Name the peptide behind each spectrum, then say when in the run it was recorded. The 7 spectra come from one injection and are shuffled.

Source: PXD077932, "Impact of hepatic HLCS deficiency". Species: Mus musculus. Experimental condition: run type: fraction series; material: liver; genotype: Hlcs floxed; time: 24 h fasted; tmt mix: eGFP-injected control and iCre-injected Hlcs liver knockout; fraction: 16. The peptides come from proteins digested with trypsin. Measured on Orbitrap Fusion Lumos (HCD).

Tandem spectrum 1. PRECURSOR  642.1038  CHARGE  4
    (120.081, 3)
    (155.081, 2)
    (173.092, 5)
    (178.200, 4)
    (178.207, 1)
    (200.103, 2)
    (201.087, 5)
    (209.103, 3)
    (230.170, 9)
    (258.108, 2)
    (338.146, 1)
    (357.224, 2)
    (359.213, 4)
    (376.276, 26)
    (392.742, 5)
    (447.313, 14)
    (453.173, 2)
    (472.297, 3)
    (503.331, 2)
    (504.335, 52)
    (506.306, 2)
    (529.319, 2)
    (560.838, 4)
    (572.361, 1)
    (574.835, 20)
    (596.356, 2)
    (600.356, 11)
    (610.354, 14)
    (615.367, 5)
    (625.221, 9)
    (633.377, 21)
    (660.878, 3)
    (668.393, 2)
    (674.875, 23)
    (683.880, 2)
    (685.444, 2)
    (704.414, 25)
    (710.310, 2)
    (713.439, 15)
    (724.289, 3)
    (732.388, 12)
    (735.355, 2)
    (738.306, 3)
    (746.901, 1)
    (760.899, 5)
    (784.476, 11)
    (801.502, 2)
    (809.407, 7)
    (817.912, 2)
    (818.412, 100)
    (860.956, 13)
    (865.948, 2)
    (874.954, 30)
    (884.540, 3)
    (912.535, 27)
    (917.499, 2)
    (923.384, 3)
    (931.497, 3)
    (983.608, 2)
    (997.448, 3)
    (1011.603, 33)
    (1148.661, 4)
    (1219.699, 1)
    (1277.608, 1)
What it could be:
1. [+229.1629]-EIGAIAQVHAEN[+0.9840]GDLIAEGAK[+229.1629] - 0.98
Matched peaks: 173.09 [int AE-CO], 200.10 [int AQ], 201.09 [int AE], 209.10 [int HA], 230.17 [whole tag], 258.11 [int AEG], 338.15 [int HAE], 359.21 [b1], 376.28 [y1], 447.31 [y2], 453.17 [int HAEN[+0.9840]], 472.30 [b2], 504.34 [y3], 529.32 [b3], 572.36 [a4], 574.84 [b9++], 600.36 [b4], 610.35 [b10++], 615.37 [y4-H2O], 633.38 [y4], 674.88 [b11++], 685.44 [a5], 704.41 [y5], 713.44 [b5], 732.39 [b12++], 760.90 [b13++], 784.48 [b6], 809.41 [b14-H2O++], 818.41 [b14++], 865.95 [b15-H2O++], 874.95 [b15++], 884.54 [a7], 912.54 [b7], 931.50 [b16++], 983.61 [a8], 1011.60 [b8], 1148.66 [b9], 1219.70 [b10]
RT (min): 59.3

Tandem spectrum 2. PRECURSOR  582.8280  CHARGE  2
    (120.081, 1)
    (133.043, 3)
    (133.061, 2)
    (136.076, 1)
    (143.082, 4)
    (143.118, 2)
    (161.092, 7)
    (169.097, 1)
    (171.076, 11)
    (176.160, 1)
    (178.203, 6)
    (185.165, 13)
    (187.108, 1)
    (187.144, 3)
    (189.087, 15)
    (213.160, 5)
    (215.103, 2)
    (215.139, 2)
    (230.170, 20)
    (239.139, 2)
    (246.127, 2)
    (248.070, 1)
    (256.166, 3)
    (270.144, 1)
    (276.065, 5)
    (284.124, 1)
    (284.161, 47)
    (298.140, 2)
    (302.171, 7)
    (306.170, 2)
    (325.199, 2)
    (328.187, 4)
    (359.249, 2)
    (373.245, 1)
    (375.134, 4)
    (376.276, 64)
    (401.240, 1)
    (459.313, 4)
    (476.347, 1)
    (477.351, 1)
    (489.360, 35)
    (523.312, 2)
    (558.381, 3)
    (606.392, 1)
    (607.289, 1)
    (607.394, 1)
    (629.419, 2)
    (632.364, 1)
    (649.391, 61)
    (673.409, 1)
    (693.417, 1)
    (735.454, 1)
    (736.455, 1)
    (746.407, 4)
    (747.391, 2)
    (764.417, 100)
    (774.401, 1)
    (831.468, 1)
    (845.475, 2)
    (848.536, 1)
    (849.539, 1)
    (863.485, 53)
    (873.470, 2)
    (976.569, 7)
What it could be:
1. STIVDC[+57.0215]LK[+229.1629] - 0.99
Matched peaks: 133.04 [imm(C(cam))], 161.09 [a2], 171.08 [b2-H2O], 185.17 [int IV-CO], 187.11 [int VD-CO], 187.14 [int TI-CO], 189.09 [b2], 213.16 [int IV], 215.10 [int VD], 215.14 [int TI], 230.17 [whole tag], 248.07 [int DC[+57.0215]-CO], 276.07 [int DC[+57.0215]], 284.16 [b3-H2O], 302.17 [b3], 328.19 [int IVD], 359.25 [y1-NH3], 373.25 [a4], 375.13 [int VDC[+57.0215]], 376.28 [y1], 401.24 [b4], 489.36 [y2], 632.36 [y3-NH3], 649.39 [y3], 746.41 [y4-H2O], 747.39 [y4-NH3], 764.42 [y4], 845.48 [y5-H2O], 863.49 [y5], 976.57 [y6]
RT (min): 50.5

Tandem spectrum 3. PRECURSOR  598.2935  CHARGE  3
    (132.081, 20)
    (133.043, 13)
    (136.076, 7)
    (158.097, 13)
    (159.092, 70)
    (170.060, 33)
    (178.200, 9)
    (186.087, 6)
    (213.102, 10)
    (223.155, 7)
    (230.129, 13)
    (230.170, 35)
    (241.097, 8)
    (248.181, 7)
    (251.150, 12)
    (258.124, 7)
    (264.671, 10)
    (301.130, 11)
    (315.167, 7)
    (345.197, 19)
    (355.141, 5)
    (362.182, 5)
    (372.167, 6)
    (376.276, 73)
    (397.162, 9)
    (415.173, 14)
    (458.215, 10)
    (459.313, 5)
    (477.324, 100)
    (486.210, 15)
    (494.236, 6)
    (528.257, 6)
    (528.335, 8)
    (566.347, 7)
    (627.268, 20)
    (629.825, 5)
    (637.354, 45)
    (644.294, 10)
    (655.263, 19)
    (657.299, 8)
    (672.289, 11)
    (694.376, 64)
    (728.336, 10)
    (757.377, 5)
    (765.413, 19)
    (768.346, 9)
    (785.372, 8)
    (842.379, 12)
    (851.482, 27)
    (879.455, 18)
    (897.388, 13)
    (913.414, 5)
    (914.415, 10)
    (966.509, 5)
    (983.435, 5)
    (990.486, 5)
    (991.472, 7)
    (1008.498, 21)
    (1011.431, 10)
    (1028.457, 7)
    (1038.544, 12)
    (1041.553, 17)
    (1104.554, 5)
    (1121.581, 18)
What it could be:
1. WANYHLENAGC[+57.0215]TK[+229.1629] - 0.99
Matched peaks: 133.04 [imm(C(cam))], 136.08 [imm(Y)], 159.09 [imm(W)], 186.09 [int AN], 223.16 [int HL-CO], 230.13 [a2], 230.17 [whole tag], 251.15 [int HL], 258.12 [b2], 301.13 [int YH], 355.14 [b3-NH3], 372.17 [b3], 376.28 [y1], 415.17 [int NYH], 459.31 [y2-H2O], 477.32 [y2], 486.21 [int ANYH], 494.24 [int HLEN], 528.26 [int NYHL], 629.83 [y9++], 637.35 [y3], 644.29 [a5], 655.26 [b5-NH3], 672.29 [b5], 694.38 [y4], 757.38 [a6], 765.41 [y5], 768.35 [b6-NH3], 785.37 [b6], 879.46 [y6], 897.39 [b7-NH3], 914.42 [b7], 990.49 [y7-H2O], 991.47 [y7-NH3], 1008.50 [y7], 1011.43 [b8-NH3], 1028.46 [b8], 1104.55 [y8-NH3], 1121.58 [y8]
RT (min): 40.2

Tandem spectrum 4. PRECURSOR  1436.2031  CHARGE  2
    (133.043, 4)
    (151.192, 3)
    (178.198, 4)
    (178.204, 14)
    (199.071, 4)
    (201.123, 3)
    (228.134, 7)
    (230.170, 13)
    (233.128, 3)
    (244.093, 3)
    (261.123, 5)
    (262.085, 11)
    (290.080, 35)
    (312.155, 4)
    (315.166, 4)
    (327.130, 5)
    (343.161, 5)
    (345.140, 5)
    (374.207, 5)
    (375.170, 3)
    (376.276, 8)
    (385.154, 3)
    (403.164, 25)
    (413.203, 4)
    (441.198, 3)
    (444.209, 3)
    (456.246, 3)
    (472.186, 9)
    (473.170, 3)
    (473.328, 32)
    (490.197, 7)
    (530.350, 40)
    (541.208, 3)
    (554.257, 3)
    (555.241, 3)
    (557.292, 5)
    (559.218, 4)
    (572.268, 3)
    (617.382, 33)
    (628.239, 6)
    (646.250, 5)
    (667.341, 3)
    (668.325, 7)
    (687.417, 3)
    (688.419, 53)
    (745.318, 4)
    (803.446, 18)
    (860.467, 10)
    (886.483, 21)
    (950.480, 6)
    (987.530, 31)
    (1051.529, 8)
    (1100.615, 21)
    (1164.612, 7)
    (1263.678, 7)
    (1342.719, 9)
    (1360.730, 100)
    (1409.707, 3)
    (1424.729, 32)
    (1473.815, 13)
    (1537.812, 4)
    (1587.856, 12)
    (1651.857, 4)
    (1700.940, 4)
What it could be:
1. C[+57.0215]ELSSSVQTDINLPYLTM[+15.9949]DASGPK[+229.1629] - 0.99
Matched peaks: 133.04 [a1], 201.12 [int LS], 228.13 [int VQ], 230.17 [whole tag], 233.13 [int PY-CO], 261.12 [int PY], 262.09 [a2], 290.08 [b2], 315.17 [int SVQ], 327.13 [int QTD-H2O], 343.16 [int DIN], 345.14 [int QTD], 374.21 [int LPY], 375.17 [a3], 376.28 [y1], 385.15 [b3-H2O], 403.16 [b3], 444.21 [int VQTD], 456.25 [int DINL], 472.19 [b4-H2O], 473.33 [y2], 490.20 [b4], 530.35 [y3], 559.22 [b5-H2O], 617.38 [y4], 646.25 [b6-H2O], 688.42 [y5], 745.32 [b7-H2O], 803.45 [y6], 886.48 [y7-CH4SO], 950.48 [y7], 987.53 [y8-CH4SO], 1051.53 [y8], 1100.62 [y9-CH4SO], 1164.61 [y9], 1263.68 [y10-CH4SO], 1360.73 [y11-CH4SO], 1424.73 [y11], 1473.82 [y12-CH4SO], 1537.81 [y12], 1587.86 [y13-CH4SO], 1651.86 [y13], 1700.94 [y14-CH4SO]
RT (min): 64.7

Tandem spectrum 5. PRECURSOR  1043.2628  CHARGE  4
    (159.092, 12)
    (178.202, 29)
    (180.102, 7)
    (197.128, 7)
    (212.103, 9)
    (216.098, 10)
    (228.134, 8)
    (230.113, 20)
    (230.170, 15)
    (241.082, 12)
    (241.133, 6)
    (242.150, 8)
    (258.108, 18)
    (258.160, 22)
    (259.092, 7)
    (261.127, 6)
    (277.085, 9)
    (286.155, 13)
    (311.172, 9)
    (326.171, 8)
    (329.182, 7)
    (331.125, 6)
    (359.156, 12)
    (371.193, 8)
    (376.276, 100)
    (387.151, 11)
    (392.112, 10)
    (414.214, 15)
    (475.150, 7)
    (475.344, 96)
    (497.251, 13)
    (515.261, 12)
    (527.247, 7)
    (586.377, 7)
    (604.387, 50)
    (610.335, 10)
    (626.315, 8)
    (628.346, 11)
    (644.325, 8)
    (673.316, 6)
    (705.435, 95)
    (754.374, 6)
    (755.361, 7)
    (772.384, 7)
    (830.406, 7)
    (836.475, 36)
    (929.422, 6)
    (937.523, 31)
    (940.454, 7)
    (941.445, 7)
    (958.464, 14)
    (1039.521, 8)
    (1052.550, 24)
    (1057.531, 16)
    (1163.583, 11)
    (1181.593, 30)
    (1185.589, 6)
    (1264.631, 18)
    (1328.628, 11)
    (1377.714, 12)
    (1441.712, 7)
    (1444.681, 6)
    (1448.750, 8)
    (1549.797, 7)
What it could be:
1. WVQTLSDQVQEELQSSQVTQELTALM[+15.9949]EDTMTEVK[+229.1629] - 0.99
Matched peaks: 159.09 [imm(W)], 212.10 [int QT-H2O], 216.10 [int QS], 228.13 [int VQ], 230.11 [int QT], 230.17 [whole tag], 241.08 [int EE-H2O], 242.15 [int LQ], 258.11 [int QE], 258.16 [a2], 259.09 [int EE], 261.13 [int LM[+15.9949]], 277.09 [int M[+15.9949]E], 286.16 [b2], 311.17 [int VQT-H2O], 329.18 [int VQT], 331.13 [int SDQ], 359.16 [int TQE], 371.19 [int ELQ], 376.28 [y1], 387.15 [int QEE], 392.11 [int M[+15.9949]ED], 414.21 [b3], 475.34 [y2], 497.25 [b4-H2O], 515.26 [b4], 586.38 [y3-H2O], 604.39 [y3], 610.34 [b5-H2O], 628.35 [b5], 705.44 [y4], 830.41 [b7], 836.48 [y5], 937.52 [y6], 940.45 [b8-H2O], 941.45 [b8-NH3], 958.46 [b8], 1039.52 [b9-H2O], 1052.55 [y7], 1057.53 [b9], 1163.58 [y8-H2O], 1181.59 [y8], 1185.59 [b10], 1264.63 [y9-CH4SO], 1328.63 [y9], 1377.71 [y10-CH4SO], 1441.71 [y10], 1448.75 [y11-CH4SO], 1549.80 [y12-CH4SO]
RT (min): 80.3

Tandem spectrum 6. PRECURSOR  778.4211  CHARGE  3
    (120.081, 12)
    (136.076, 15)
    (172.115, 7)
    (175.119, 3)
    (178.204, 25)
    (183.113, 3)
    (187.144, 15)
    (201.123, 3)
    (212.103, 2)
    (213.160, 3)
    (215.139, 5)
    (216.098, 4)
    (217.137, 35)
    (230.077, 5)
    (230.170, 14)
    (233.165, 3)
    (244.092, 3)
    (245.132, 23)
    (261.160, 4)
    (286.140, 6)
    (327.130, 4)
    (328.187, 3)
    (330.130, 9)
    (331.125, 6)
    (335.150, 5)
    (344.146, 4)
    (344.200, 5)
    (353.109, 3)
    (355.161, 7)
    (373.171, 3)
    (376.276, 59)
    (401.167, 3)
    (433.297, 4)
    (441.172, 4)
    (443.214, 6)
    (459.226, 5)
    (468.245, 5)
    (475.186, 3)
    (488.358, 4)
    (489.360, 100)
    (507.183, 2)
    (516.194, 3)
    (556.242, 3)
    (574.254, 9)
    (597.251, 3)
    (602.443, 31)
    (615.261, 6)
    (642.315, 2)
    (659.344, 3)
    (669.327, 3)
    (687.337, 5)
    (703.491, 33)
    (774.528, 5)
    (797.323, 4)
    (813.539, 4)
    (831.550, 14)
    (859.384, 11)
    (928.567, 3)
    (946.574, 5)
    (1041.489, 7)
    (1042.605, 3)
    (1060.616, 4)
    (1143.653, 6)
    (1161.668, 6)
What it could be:
1. MLVDDIGDVTITNDGATILK[+229.1629] - 0.99
Matched peaks: 183.11 [int VT-H2O], 187.14 [int TI-CO], 201.12 [int VT], 213.16 [int LV], 215.14 [int TI], 216.10 [int TN], 217.14 [a2], 230.08 [int ND], 230.17 [whole tag], 244.09 [int DGA], 245.13 [b2], 286.14 [int DIG], 328.19 [int LVD], 330.13 [int VDD], 331.13 [int TND], 344.15 [int DDI], 344.20 [b3], 373.17 [int GDVT], 376.28 [y1], 401.17 [int DDIG], 443.21 [int LVDD], 459.23 [b4], 489.36 [y2], 556.24 [b5-H2O], 574.25 [b5], 602.44 [y3], 659.34 [a6], 669.33 [b6-H2O], 687.34 [b6], 703.49 [y4], 774.53 [y5], 813.54 [y6-H2O], 831.55 [y6], 859.38 [b8], 928.57 [y7-H2O], 946.57 [y7], 1041.49 [b10-H2O], 1042.61 [y8-H2O], 1060.62 [y8], 1143.65 [y9-H2O], 1161.67 [y9]
RT (min): 68.6

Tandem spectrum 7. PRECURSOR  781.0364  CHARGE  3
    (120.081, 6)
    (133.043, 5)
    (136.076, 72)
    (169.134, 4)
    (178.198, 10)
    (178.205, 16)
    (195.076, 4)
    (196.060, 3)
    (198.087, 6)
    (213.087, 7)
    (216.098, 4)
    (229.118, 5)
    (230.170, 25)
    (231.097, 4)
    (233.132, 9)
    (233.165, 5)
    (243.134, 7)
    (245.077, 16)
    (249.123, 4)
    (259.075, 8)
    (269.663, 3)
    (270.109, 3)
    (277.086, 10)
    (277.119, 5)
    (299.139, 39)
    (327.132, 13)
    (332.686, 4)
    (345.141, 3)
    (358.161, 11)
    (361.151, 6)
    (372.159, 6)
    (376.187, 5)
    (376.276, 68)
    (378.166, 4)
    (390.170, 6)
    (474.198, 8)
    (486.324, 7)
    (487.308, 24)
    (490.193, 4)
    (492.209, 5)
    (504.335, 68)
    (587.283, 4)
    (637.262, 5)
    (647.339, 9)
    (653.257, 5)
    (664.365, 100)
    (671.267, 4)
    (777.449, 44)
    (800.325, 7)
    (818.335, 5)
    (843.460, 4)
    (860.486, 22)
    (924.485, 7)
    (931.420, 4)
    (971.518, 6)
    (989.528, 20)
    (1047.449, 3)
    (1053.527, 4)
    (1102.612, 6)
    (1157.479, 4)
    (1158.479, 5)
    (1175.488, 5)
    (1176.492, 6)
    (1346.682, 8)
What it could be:
1. YYGGTEFIDELEM[+15.9949]LC[+57.0215]QK[+229.1629] - 0.99
Matched peaks: 120.08 [imm(F)], 133.04 [imm(C(cam))], 136.08 [imm(Y)], 198.09 [int GGT-H2O], 213.09 [int TE-H2O], 216.10 [int GGT], 229.12 [int ID], 230.17 [whole tag], 231.10 [int TE], 243.13 [int EL], 245.08 [int DE], 249.12 [int EF-CO], 259.08 [int EM[+15.9949]-H2O], 277.09 [int EM[+15.9949]], 277.12 [int EF], 299.14 [a2], 327.13 [b2], 332.69 [y3++], 345.14 [int GGTE], 358.16 [int IDE], 372.16 [int LEM[+15.9949]-H2O], 376.19 [int FID], 376.28 [y1], 378.17 [int TEF], 390.17 [int LEM[+15.9949]], 486.32 [y2-H2O], 487.31 [y2-NH3], 504.34 [y2], 647.34 [y3-NH3], 653.26 [b6-H2O], 664.37 [y3], 671.27 [b6], 777.45 [y4], 800.33 [b7-H2O], 818.34 [b7], 860.49 [y5-CH4SO], 924.49 [y5], 931.42 [b8], 989.53 [y6-CH4SO], 1053.53 [y6], 1102.61 [y7-CH4SO], 1157.48 [b10-H2O], 1158.48 [b10-H2O 13C], 1175.49 [b10], 1176.49 [b10 13C], 1346.68 [y9-CH4SO]
RT (min): 74.4